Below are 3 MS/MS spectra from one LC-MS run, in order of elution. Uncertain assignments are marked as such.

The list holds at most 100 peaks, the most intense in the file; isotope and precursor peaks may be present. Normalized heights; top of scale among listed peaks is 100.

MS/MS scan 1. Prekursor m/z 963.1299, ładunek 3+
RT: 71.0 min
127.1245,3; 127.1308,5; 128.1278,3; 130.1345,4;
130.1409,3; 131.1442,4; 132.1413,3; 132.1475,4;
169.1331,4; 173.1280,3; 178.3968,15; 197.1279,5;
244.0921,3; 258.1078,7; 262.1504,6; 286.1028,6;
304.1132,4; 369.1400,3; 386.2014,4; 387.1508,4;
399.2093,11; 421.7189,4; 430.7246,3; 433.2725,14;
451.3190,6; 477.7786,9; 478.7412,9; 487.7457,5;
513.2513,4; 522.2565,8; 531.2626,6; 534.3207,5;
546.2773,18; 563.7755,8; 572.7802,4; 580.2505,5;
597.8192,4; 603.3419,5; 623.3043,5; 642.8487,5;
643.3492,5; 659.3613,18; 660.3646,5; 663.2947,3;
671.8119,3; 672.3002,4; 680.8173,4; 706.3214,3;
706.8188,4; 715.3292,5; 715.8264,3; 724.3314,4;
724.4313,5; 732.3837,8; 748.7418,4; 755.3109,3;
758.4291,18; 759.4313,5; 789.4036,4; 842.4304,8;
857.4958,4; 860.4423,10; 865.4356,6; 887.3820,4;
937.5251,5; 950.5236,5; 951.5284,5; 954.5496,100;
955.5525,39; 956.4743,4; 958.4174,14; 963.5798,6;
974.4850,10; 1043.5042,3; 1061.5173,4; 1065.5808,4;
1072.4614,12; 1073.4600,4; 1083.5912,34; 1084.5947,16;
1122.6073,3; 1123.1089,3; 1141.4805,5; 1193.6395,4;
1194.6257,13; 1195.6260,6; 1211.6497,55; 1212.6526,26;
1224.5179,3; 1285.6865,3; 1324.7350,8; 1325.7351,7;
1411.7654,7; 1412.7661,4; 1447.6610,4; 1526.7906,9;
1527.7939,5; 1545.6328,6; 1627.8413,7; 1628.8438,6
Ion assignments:
  262.1504 y_2 +SR
  399.2093 y_3 +H
  546.2773 y_4 +F
  659.3613 y_5 +L
  758.4291 y_6 +V
  857.4958 y_7 +V
  954.5496 y_8 +P
  477.7786 y_8^2
  1083.5912 y_9 +E
  1211.6497 y_10 +Q
  1324.7350 y_11 +I
  1411.7654 y_12 +S
  1526.7906 y_13 +D
  1627.8413 y_14 +T
  433.2725 b_1 +(+304.21)-Q
  534.3207 b_2 +T
  887.3820 b_5 +S(+79.97)EG
  958.4174 b_6 +A
  1072.4614 b_7 +N
  937.5251 y_8-NH3
  1065.5808 y_9-H2O
  1193.6395 y_10-H2O
  1194.6257 y_10-NH3
  597.8192 y_10-NH3^2
  956.4743 y_17-H2O^2
  603.3419 b_3-H3PO4
  732.3837 b_4-H3PO4
  789.4036 b_5-H3PO4
  860.4423 b_6-H3PO4
  974.4850 b_7-H3PO4
  1061.5173 b_8-H3PO4
  1141.4805 b_8-H2O
  1545.6328 b_12-H2O
  169.1331 int(PV-CO)
  197.1279 int(PV)
  258.1078 int(QE)
  286.1028 int(TDS-H2O)
  304.1132 int(TDS)
  127.1245 tag reporter
  127.1308 tag reporter
  128.1278 tag reporter
  130.1345 tag reporter
  130.1409 tag reporter
  131.1442 tag reporter
  132.1413 tag reporter
  132.1475 tag reporter
  660.3646 y_5 iso1
  759.4313 y_6 iso1
  955.5525 y_8 iso1
  1073.4600 b_7 iso1
  1084.5947 y_9 iso1
  1195.6260 y_10-NH3 iso1
  1212.6526 y_10 iso1
  1325.7351 y_11 iso1
  1412.7661 y_12 iso1
  1527.7939 y_13 iso1
  1628.8438 y_14 iso1
Putative IDs:
1. (+304.21)-QTS(+79.97)EGANSTTDSIQEPVVLFHSR (confidence 0.98)
Modified residues: a TMTpro tag on the N-terminus and phosphorylation on S3
Formula: C113[13C]7H193N32[15N]2O46P
Intensity explained: 75%
Cleavages seen: 18 of 22
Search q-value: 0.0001
Protein: Msx2-interacting protein (SPEN, Q96T58)
Position in protein: 1564-1586
Neutral mass: 2886.368 Da

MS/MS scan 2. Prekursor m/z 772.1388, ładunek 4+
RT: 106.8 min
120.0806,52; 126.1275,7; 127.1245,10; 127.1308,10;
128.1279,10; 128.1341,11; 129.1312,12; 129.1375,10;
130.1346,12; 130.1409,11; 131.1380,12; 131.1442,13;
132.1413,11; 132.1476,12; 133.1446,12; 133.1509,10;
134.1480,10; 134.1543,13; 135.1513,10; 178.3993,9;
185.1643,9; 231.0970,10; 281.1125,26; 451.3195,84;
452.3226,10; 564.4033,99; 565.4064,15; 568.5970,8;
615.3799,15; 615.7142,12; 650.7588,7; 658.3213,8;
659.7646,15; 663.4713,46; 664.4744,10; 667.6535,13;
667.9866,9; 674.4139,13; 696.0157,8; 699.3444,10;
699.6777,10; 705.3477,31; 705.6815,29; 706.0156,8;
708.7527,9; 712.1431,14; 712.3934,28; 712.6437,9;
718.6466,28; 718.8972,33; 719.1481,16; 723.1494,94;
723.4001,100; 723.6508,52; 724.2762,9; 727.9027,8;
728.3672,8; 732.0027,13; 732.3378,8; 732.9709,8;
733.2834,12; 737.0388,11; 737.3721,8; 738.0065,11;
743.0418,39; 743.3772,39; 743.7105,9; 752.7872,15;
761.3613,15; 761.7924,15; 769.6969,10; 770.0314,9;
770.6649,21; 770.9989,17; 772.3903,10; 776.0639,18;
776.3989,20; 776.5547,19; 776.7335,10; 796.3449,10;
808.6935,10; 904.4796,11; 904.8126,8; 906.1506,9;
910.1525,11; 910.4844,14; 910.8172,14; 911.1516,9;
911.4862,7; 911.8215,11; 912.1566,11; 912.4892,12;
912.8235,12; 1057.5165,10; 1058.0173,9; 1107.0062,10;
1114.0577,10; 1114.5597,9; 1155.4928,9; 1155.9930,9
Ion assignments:
  451.3195 y_1 +K(+304.21)
  564.4033 y_2 +L
  663.4713 y_3 +V
  776.5547 y_4 +L
  615.3799 y_13^3
  732.9709 b_15^3
  1155.4928 b_16^2 +L
  126.1275 tag reporter
  127.1245 tag reporter
  127.1308 tag reporter
  128.1279 tag reporter
  128.1341 tag reporter
  129.1312 tag reporter
  129.1375 tag reporter
  130.1346 tag reporter
  130.1409 tag reporter
  131.1380 tag reporter
  131.1442 tag reporter
  132.1413 tag reporter
  132.1476 tag reporter
  133.1446 tag reporter
  133.1509 tag reporter
  134.1480 tag reporter
  134.1543 tag reporter
  135.1513 tag reporter
  452.3226 y_1 iso1
  565.4064 y_2 iso1
  615.7142 y_13^3 iso1
  664.4744 y_3 iso1
  1155.9930 b_16^2 iso1
Putative IDs:
1. (+304.21)-TS(+79.97)S(+79.97)EEEDSRREEPSLLLVLK(+304.21) (confidence 0.25)
2. (+304.21)-TS(+79.97)SEEEDS(+79.97)RREEPSLLLVLK(+304.21) (confidence 0.25)
3. (+304.21)-TSS(+79.97)EEEDS(+79.97)RREEPSLLLVLK(+304.21) (confidence 0.15)
4. (+304.21)-T(+79.97)S(+79.97)SEEEDSRREEPSLLLVLK(+304.21) (confidence 0.10)
5. anything else (confidence 0.25)
Positional isomers that this scan does not fully resolve.
Neutral mass: 3084.526 Da

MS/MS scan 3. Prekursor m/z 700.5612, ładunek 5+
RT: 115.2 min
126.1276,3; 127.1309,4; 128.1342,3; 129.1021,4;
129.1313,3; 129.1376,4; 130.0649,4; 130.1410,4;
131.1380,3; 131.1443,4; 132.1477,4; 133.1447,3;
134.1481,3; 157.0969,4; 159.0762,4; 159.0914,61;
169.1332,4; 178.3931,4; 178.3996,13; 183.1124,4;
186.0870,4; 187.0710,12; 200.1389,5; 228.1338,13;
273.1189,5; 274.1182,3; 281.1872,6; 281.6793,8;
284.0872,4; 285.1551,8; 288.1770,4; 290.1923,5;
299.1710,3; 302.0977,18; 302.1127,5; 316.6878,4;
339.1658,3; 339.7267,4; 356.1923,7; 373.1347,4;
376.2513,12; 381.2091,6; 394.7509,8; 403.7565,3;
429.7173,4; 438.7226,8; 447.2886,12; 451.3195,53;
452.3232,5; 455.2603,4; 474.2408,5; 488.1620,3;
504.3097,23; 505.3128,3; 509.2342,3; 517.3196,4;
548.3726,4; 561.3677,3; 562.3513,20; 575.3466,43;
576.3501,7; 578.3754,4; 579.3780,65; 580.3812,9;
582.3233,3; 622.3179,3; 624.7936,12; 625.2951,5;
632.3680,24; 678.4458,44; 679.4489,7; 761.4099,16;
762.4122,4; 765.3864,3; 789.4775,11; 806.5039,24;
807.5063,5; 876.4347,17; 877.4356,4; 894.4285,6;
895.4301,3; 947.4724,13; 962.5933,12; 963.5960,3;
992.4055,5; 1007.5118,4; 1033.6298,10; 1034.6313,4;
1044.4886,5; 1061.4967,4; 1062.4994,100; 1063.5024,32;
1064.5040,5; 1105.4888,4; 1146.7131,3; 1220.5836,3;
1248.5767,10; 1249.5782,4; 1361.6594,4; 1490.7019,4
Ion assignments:
  451.3195 y_1 +K(+304.21)
  579.3780 y_2 +Q
  290.1923 y_2^2
  678.4458 y_3 +V
  339.7267 y_3^2
  806.5039 y_4 +Q
  403.7565 y_4^2
  962.5933 y_6 +GV
  1033.6298 y_7 +A
  517.3196 y_7^2
  1146.7131 y_8 +L
  376.2513 b_1 +(+304.21)-A
  447.2886 b_2 +A
  504.3097 b_3 +G
  575.3466 b_4 +A
  632.3680 b_5 +G
  761.4099 b_6 +E
  876.4347 b_7 +D
  947.4724 b_8 +A
  1062.4994 b_9 +D
  1248.5767 b_10 +W
  1361.6594 b_11 +L
  1490.7019 b_12 +E
  561.3677 y_2-H2O
  562.3513 y_2-NH3
  281.6793 y_2-NH3^2
  789.4775 y_4-NH3
  1044.4886 b_9-H2O
  1220.5836 a_10
  129.1021 int(GV-CO)
  157.0969 int(GV)
  159.0762 int(GE-CO)
  186.0870 int(GQ)
  187.0710 int(GE)
  200.1389 int(VQ-CO)
  228.1338 int(VQ)
  273.1189 int(SGQ)
  274.1182 int(DW-CO)
  284.0872 int(GED-H2O)
  285.1551 int(GVQ)
  299.1710 int(GQL)
  302.0977 int(GED)
  302.1127 int(DW)
  356.1923 int(QVQ)
  373.1347 int(AGED)
  455.2603 int(VQVQ)
  582.3233 int(PVSGQL)
  159.0914 W immonium
  126.1276 tag reporter
  127.1309 tag reporter
  128.1342 tag reporter
  129.1313 tag reporter
  129.1376 tag reporter
  130.1410 tag reporter
  131.1380 tag reporter
  131.1443 tag reporter
  132.1477 tag reporter
  133.1447 tag reporter
  134.1481 tag reporter
  452.3232 y_1 iso1
  505.3128 b_3 iso1
  576.3501 b_4 iso1
  580.3812 y_2 iso1
  679.4489 y_3 iso1
  762.4122 b_6 iso1
  807.5063 y_4 iso1
  877.4356 b_7 iso1
  963.5960 y_6 iso1
  1034.6313 y_7 iso1
  1063.5024 b_9 iso1
  1064.5040 b_9 iso2
  1249.5782 b_10 iso1
Putative IDs:
1. (+304.21)-AAGAGEDADWLEGGS(+79.97)PVSGQLLAGVQVQK(+304.21) (confidence 0.80)
2. (+304.21)-AAGAGEDADWLEGGSPVS(+79.97)GQLLAGVQVQK(+304.21) (confidence 0.15)
Positional isomers that this scan does not fully resolve.
Protein: Structure-specific endonuclease subunit SLX4 (SLX4, Q8IY92)
Position in protein: 870-898
Neutral mass: 3497.770 Da

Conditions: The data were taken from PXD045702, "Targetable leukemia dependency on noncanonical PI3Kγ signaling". Taxonomy: Homo sapiens. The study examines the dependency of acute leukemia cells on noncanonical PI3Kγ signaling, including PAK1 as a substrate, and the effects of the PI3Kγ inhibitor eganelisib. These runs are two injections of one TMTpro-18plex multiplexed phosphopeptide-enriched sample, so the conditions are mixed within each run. Proteins were proteolysed with trypsin. Instrument used: Orbitrap Fusion Lumos. Fragmentation used: HCD.